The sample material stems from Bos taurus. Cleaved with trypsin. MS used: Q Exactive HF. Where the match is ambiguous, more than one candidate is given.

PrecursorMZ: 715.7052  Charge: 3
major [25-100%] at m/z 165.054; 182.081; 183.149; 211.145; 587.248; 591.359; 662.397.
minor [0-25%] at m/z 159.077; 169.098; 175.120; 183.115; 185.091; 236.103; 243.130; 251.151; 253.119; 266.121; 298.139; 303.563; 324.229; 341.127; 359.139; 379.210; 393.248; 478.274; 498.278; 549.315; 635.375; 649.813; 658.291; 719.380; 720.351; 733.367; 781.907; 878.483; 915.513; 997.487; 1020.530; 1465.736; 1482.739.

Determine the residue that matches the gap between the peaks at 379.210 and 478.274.
The residue matching the gap of 99.064 is valine (V), residue mass 99.068.

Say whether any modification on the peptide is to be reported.
Yes. Mods: propionamide on C9.

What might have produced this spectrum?
  IHQVLAPSC(+71.04)LDSFPLLSAY	0.99

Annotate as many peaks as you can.
159.08 int(SA), 169.10 int(AP), 182.08 y1, 183.15 int(PL-28), 185.09 int(PS), 211.15 int(PL), 251.15 b2, 253.12 y2, 324.23 int(PLL), 341.13 int(PSC(+71.04)-18), 359.14 int(PSC(+71.04)), 379.21 b3, 478.27 b4, 587.25 int(PSC(+71.04)LD), 591.36 b5, 662.40 b6, 733.37 b13-17^2, 1020.53 b9, 1482.74 b13

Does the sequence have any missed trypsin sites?
No.